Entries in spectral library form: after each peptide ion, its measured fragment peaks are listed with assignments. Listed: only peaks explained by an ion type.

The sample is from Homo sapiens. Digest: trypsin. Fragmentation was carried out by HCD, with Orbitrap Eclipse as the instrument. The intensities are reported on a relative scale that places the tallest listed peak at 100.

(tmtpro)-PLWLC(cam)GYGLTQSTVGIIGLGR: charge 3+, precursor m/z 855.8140
136.076: 41 immonium Y
159.091: 20 immonium W
175.119: 23 y1
215.114: 9 y2-NH3
218.059: 12 internal C(cam)G
221.092: 9 internal GY
230.113: 10 internal TQ
232.140: 16 y2
305.214: 16 tag ion
402.246: 33 y4
487.357: 20 a2
515.328: 16 y5
515.352: 83 b2
673.436: 28 a3
685.436: 56 y7
701.431: 100 b3
784.504: 23 y8
814.516: 62 b4
885.553: 26 y9
972.584: 46 y10
974.546: 21 b5
1031.568: 30 b6
1083.622: 11 y11-NH3
1100.642: 24 y11
1194.630: 11 b7
1201.689: 26 y12
1251.652: 16 b8
Posterior probability: 99%